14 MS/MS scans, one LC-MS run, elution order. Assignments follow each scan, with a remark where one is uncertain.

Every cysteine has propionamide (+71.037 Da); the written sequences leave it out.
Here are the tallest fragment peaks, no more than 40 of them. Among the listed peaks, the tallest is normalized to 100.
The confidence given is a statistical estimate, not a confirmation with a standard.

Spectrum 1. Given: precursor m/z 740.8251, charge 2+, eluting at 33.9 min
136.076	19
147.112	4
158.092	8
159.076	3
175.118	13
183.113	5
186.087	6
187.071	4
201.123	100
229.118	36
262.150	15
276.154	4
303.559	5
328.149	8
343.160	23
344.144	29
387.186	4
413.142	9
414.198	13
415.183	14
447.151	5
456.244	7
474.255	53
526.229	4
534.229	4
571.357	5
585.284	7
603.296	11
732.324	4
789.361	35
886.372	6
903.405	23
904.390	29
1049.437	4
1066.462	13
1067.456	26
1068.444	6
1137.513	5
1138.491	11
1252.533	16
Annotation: 147.112 y1 +K, 276.154 y2 +E, 474.255 y4 +PT, 603.296 y5 +E, 789.361 y7 +GE, 904.390 y8 +N[Deamidated], 1067.456 y9 +Y, 534.229 y9²⁺, 1138.491 y10 +A, 1252.533 y11 +N, 229.118 b2 +DI, 343.160 b3 +N, 414.198 b4 +A, 456.244 y4-H2O, 585.284 y5-H2O, 886.372 y8-H2O, 1049.437 y9-H2O, 201.123 a2, 158.092 internal NA-CO, 159.076 internal GE-CO, 186.087 internal NA, 187.071 internal GE, 328.149 internal EPT, 136.076 Y immonium
Candidates:
1) DINAYN[Deamidated]GEEPTEK (95%)
Intensity explained: 73%
Cleavages seen: 9 of 12

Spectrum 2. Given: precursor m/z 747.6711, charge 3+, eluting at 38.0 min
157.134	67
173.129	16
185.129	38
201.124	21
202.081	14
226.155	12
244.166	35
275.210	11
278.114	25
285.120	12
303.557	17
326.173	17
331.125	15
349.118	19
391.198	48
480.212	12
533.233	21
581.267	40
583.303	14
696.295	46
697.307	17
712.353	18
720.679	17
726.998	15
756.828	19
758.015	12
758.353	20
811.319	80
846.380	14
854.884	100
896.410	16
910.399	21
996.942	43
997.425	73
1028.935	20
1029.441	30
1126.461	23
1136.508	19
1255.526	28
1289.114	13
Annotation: 480.212 y3 +W[Dioxidation]SR, 581.267 y4 +T, 696.295 y5 +D, 811.319 y6 +D, 910.399 y7 +V, 997.425 y8 +S, 1126.461 y9 +E, 1255.526 y10 +E, 756.828 y12²⁺ +EK, 854.884 y14²⁺ +PV, 1028.935 y17²⁺ +SNM[Oxidation], 185.129 b2 +AL, 533.233 b5 +SNM[Oxidation], 846.380 y14-NH3²⁺, 996.942 y17-CH4SO²⁺, 157.134 a2, 244.166 a3, 173.129 internal LS-CO, 201.124 internal LS, 202.081 internal SN, 326.173 internal PVE, 349.118 internal SNM[Oxidation], 712.353 internal PVEKEE, 1029.441 y17²⁺+i
Candidates:
1) ALSNM[Oxidation]PVEKEESVDDTW[Dioxidation]SR (85%)
Intensity explained: 74%
Cleavages seen: 11 of 18
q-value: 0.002

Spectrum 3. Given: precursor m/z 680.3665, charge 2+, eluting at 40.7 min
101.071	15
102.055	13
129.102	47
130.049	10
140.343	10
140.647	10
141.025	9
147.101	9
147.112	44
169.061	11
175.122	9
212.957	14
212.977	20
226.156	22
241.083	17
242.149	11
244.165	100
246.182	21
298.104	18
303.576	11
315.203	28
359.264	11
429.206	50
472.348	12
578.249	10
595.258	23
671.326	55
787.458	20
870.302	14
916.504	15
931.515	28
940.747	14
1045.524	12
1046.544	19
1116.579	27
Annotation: 147.112 y1 +K, 244.165 y2 +P, 315.203 y3 +A, 931.515 y8, 1046.544 y9 +D, 429.206 b4, 1045.524 b9, 1116.579 b10 +A, 129.102 y1-H2O, 101.071 Q immonium
Candidates:
1) KGQDP[Oxidation]YNILAPK (35%)

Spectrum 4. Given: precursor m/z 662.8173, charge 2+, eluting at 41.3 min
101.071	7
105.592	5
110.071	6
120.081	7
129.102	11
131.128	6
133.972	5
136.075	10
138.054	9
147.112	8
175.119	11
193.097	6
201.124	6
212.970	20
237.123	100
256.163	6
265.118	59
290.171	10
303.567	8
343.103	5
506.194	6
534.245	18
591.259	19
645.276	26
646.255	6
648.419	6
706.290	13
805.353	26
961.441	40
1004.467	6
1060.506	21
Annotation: 147.112 y1 +K, 290.171 y2 +E[Methyl], 534.245 y4 +ED, 591.259 y5 +G, 706.290 y6 +D, 805.353 y7 +V, 961.441 y9 +GV, 1060.506 y10 +V, 265.118 b2 +TY, 129.102 y1-H2O, 237.123 a2, 256.163 internal VGV, 136.075 Y immonium
Candidates:
1) TYVGVVDGEDE[Methyl]K (85%)
2) TYVGVVDGE[Methyl]DEK (5%)
Intensity explained: 69%
Cleavages seen: 8 of 11
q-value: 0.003

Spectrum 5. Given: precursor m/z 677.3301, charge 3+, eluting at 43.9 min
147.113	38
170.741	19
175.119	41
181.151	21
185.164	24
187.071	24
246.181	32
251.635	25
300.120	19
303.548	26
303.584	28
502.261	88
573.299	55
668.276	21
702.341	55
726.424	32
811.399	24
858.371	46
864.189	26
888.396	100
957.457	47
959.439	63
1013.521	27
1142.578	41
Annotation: 175.119 y1 +R, 502.261 y4 +PTE, 251.635 y4²⁺, 573.299 y5 +A, 702.341 y6 +E, 888.396 y8 +GE, 959.439 y9 +A, 858.371 b8, 957.457 b9 +V, 187.071 internal GE
Candidates:
1) AEAEKAEEVLAGEEAPTER as its M+1 isotope (90%)
Intensity explained: 59%
Cleavages seen: 8 of 18
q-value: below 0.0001

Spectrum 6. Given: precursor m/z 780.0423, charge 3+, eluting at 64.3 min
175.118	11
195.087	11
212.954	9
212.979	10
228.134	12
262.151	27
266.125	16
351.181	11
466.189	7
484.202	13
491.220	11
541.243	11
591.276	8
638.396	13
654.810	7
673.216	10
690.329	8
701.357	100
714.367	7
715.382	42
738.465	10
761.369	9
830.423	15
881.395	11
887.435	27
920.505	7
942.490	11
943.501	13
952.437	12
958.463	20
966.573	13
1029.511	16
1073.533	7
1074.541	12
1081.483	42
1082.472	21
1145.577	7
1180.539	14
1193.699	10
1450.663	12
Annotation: 175.118 y1 +R, 262.151 y2 +S, 491.220 y5 +GGD, 701.357 y7 +PI, 351.181 y7²⁺, 887.435 y8 +W, 958.463 y9 +A, 1029.511 y10 +A, 881.395 b8, 952.437 b9 +A, 1081.483 b10 +E, 541.243 b10²⁺, 1180.539 b11 +V, 654.810 b12²⁺ +Q, 690.329 b13²⁺ +A, 1450.663 b14 +A, 228.134 internal VQ
Candidates:
1) ALEDHESVAEVQAAWPIGGDSR as its M+1 isotope (99%)
Intensity explained: 55%
Cleavages seen: 11 of 21
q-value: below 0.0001

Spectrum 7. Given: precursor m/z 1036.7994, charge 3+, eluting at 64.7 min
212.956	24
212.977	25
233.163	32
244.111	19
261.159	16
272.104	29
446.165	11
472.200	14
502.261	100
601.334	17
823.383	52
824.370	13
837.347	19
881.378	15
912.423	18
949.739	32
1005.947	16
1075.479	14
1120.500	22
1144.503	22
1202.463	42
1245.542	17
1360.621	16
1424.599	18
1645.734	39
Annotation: 502.261 y5, 601.334 y6 +V, 912.423 y8 +CH, 1075.479 y9 +Y, 1360.621 y12 +GEV, 1645.734 y15 +PST, 823.383 y15²⁺, 1005.947 y18²⁺ +SYD, 949.739 y25³⁺, 261.159 b2 +FL, 233.163 a2, 244.111 internal PC-CO, 272.104 internal PC, 472.200 internal PSTGE
Candidates:
1) FLPCSSYLDSYDPSTGEVYCHVPNSGK as its M+1 isotope (90%)
Intensity explained: 65%
Cleavages seen: 8 of 26
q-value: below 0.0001

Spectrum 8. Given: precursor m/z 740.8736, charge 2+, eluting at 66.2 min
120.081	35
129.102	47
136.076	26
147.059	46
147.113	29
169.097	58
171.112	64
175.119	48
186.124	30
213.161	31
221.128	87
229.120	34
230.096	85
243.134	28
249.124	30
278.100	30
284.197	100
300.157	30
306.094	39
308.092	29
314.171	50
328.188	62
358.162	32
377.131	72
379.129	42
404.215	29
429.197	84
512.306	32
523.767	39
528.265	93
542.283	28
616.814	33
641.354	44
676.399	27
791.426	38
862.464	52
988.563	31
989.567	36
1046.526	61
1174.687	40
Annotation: 175.119 y1 +R, 676.399 y6, 791.426 y7 +D, 862.464 y8 +A, 616.814 y11²⁺ +PAW[Oxidation], 249.124 b2 +TF, 1046.526 y9-H2O, 523.767 y9-H2O²⁺, 221.128 a2, 120.081 F immonium
Candidates:
1) TFPAW[Oxidation]ADTSILSR (30%)
2) TFP[Oxidation]AWADTSILSR (5%)

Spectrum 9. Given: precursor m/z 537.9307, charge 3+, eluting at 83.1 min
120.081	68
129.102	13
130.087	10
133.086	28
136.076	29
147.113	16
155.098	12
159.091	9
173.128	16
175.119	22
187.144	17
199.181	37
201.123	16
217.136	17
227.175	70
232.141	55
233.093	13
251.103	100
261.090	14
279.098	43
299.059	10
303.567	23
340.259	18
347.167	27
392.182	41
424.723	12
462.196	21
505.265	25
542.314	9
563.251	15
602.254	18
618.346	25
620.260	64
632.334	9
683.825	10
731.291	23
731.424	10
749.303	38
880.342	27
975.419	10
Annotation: 175.119 y1 +R, 232.141 y2 +G, 347.167 y3 +D, 462.196 y4 +D, 563.251 y5 +T, 620.260 y6 +G, 749.303 y7 +E, 880.342 y8 +M, 279.098 b2 +DY, 392.182 b3 +L, 505.265 b4 +L, 618.346 b5 +L, 731.424 b6 +L, 602.254 y6-H2O, 731.291 y7-H2O, 975.419 y9-H2O, 261.090 b2-H2O, 251.103 a2, 199.181 internal LL-CO, 227.175 internal LL, 340.259 internal LLL, 136.076 Y immonium
Candidates:
1) DYLLLLMEGTDDGR as its M+1 isotope (99%)
Intensity explained: 70%
Cleavages seen: 12 of 13
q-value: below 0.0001

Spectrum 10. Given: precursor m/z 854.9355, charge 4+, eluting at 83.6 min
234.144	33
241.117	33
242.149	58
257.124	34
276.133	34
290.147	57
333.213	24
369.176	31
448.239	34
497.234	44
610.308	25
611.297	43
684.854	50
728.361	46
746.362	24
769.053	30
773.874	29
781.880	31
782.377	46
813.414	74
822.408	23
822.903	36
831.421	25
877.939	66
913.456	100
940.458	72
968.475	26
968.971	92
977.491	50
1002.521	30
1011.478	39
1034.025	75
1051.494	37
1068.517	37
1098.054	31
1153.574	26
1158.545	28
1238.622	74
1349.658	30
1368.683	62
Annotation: 234.144 y2 +SK, 333.213 y3 +V, 448.239 y4 +D, 611.297 y5 +Y, 940.458 y8 +SEL, 1068.517 y9 +Q, 1238.622 y11 +GL, 242.149 b2 +QL, 781.880 b13²⁺, 831.421 b14²⁺ +V, 968.971 b16²⁺ +FQ, 1051.494 y9-NH3, 1349.658 y12-NH3, 1002.521 b9-NH3, 822.408 b14-H2O²⁺, 822.903 b14-NH3²⁺, 276.133 internal FQ, 782.377 b13²⁺+i
Candidates:
1) QLLEEHGVINWDQVFQIQGLQSELYDVSK as its M+1 isotope (90%)
Intensity explained: 44%
Cleavages seen: 11 of 28
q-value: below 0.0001

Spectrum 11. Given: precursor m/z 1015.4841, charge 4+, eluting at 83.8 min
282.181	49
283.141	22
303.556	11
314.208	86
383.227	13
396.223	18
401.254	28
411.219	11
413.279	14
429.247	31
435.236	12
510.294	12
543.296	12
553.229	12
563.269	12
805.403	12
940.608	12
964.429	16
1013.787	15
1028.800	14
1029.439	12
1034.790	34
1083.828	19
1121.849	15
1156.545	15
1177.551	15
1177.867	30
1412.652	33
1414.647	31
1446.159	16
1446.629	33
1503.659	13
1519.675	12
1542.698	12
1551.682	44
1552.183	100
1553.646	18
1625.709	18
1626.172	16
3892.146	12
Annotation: 563.269 y5, 805.403 y7 +LE, 1412.652 y12, 1446.629 y24²⁺, 1503.659 y25²⁺ +N, 1552.183 y26²⁺ +P, 1625.709 y27²⁺ +F, 1121.849 y28³⁺ +L, 1177.867 y30³⁺ +PA, 314.208 b3 +SLL, 413.279 b4 +V, 510.294 b5-NH3, 282.181 internal PAL, 283.141 internal NPA, 396.223 internal NPAL, 429.247 internal PALF, 553.229 internal PNPED
Candidates:
1) SLLVNPALFPNPEDYN[Deamidated]HLM[Oxidation]GYDKPFTFDLEEASEK as its M+1 isotope (50%)
2) SLLVNPALFPN[Deamidated]PEDYNHLM[Oxidation]GYDKPFTFDLEEASEK as its M+1 isotope (35%)

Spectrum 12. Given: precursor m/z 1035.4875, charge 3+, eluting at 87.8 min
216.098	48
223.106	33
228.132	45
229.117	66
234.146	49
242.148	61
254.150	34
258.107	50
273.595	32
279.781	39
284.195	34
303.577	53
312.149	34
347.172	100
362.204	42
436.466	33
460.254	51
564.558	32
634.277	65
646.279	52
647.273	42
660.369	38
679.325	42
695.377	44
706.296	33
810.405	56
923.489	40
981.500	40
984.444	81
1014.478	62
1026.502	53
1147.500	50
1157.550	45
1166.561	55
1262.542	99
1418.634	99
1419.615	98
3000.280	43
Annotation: 234.146 y2 +SK, 362.204 y3 +Q, 695.377 y6 +FSV, 810.405 y7 +D, 984.444 y8 +C, 1147.500 y9 +Y, 1262.542 y10 +D, 1418.634 y12 +GV, 347.172 b3 +AFQ, 460.254 b4 +I, 660.369 b6 +LS
Candidates:
1) AFQILSSTFVDFTDIGVDYCDFSVQSK as its M+1 isotope (90%)
Intensity explained: 36%
Cleavages seen: 11 of 26
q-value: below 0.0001

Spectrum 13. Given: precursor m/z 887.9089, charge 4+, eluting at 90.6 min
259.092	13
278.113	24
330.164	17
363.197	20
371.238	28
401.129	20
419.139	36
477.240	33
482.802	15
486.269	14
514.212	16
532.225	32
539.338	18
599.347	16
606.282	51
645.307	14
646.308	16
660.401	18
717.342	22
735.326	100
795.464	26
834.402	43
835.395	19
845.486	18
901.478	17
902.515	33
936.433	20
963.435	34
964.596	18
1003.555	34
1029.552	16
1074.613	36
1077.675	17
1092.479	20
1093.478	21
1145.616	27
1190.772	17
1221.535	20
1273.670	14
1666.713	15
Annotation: 363.197 y3 +STR, 477.240 y4 +N, 606.282 y5 +E, 735.326 y6 +E, 834.402 y7 +V, 963.435 y8 +E, 1092.479 y9 +E, 1221.535 y10 +E, 419.139 b4, 532.225 b5 +I, 645.307 b6 +I, 936.433 b9 +GYA, 401.129 b4-H2O, 514.212 b5-H2O, 259.092 internal EE, 278.113 internal YN, 330.164 internal SEI, 646.308 b6+i, 1093.478 y9+i
Candidates:
1) SDSEIIGYALDTLYNIISNDEEEEVEENSTR as its M+1 isotope (85%)
Intensity explained: 56%
Cleavages seen: 12 of 30
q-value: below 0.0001

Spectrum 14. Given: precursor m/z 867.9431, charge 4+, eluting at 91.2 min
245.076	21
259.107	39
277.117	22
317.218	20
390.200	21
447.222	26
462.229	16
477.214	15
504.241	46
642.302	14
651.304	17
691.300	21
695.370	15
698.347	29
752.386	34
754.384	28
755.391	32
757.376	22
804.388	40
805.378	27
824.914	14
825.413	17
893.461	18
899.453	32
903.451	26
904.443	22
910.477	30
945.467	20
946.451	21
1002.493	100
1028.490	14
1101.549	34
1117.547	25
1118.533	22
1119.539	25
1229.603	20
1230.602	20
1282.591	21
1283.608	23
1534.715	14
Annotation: 317.218 y3 +LGK, 757.376 y6 +YNY, 945.467 y8 +ST, 1002.493 y9 +G, 1101.549 y10 +V, 1229.603 y12 +GA, 754.384 b6, 910.477 b8 +GV, 1282.591 b11 +DEQ, 259.107 b2-NH3, 477.214 b4-NH3, 893.461 b8-NH3, 755.391 b6+i, 1230.602 y12+i
Candidates:
1) QFAFLFGVDEQLLSALVMGATGAVGSTYNYLGK as its M+1 isotope (90%)
Intensity explained: 41%
Cleavages seen: 9 of 32
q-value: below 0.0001

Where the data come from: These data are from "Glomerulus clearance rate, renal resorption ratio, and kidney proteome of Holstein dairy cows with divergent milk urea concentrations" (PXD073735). The specimen is from Bos taurus. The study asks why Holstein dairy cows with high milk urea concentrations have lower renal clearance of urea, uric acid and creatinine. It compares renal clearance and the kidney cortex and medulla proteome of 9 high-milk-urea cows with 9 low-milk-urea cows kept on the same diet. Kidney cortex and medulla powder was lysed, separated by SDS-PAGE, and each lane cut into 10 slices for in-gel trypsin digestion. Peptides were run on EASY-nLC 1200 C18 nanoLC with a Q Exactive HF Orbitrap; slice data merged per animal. Sample details: strain: German Holstein; material: kidney cortex and medulla; medium: total mixed ration, 15% crude protein. The digest was prepared with trypsin. The instrument used was Q Exactive HF.